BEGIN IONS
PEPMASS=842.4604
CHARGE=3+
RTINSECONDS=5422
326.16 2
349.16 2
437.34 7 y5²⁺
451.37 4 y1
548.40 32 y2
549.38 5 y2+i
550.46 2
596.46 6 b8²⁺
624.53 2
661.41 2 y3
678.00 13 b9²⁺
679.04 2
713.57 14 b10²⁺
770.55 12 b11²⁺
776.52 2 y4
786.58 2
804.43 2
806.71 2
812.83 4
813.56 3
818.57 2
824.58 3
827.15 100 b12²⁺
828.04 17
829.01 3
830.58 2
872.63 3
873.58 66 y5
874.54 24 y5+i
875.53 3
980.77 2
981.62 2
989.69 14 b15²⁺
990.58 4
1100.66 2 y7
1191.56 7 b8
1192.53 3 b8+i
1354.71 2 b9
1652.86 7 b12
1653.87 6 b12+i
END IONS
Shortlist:
  [+304.2071]-AEESIEDIYANIPDLPK[+304.2071] (prob. 99%)
Elemental formula: C101[13C]14H183N21[15N]4O37
Calculated mass: 2524.3558 Da
Explained intensity: 84%
Measured neutral mass: 2524.359 Da
Order taken from the database: A1-I8

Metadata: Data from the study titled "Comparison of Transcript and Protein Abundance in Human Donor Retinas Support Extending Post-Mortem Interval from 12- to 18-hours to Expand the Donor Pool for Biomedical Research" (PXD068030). The sample under study is from Homo sapiens. Sample conditions: material: retina (macular punch inferior to fovea); mixed in multiplex: post-mortem interval 12 h and 18 h, 7 donors; fraction: high pH fraction 23% acetonitrile. The sample was digested using trypsin. Acquired on Orbitrap Eclipse with CID. Fragment m/z values are accurate only to about 0.5.